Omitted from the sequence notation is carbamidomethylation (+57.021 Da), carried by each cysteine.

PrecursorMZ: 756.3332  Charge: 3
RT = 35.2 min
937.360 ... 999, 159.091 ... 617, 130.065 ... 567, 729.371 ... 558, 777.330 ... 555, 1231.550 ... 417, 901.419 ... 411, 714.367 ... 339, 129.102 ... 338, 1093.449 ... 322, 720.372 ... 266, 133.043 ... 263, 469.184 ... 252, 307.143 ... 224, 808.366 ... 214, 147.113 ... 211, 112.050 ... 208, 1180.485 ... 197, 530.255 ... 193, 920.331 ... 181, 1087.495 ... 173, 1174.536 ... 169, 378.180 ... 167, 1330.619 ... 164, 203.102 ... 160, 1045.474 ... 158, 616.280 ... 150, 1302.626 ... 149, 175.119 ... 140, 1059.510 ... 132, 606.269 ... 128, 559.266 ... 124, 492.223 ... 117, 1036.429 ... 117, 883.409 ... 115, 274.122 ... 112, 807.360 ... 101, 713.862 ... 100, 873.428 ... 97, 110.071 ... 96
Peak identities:
- y1-H2O, 129.102
- imm C(cam), 133.043
- y1, 147.113
- imm W, 159.091
- b2, 274.122
- y2, 307.143
- y3, 378.180
- y8²⁺, 469.184
- y4, 492.223
- b4, 559.266
- y5, 606.269
- b11²⁺, 616.280
- y7, 777.330
- a8, 873.428
- b8-H2O, 883.409
- b8, 901.419
- y8-NH3, 920.331
- y8, 937.360
- y9, 1036.429
- b9, 1087.495
- y10, 1093.449
- b10, 1174.536
- y11, 1180.485
- b11, 1231.550
- a12, 1302.626
- b12, 1330.619
Match: LCERPSGTWSGVCGNNNACK (99%)
Modified residues: only the fixed ones | Elemental formula: C90H143N31O32S3 | Calculated mass: 2265.9678 Da | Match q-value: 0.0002 | Order taken from the database: L1-C2, E3-R4, P5-T8, G14-N15

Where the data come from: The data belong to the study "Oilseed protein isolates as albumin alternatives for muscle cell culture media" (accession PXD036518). The sample: organism: Brassica napus; material: rapeseed protein isolate; extract: alkaline extraction, acid precipitation, soluble at pH 7.2, ultrafiltration 3 kDa. Digest: trypsin. Mass spectrometer Orbitrap Exploris 480, fragmentation HCD.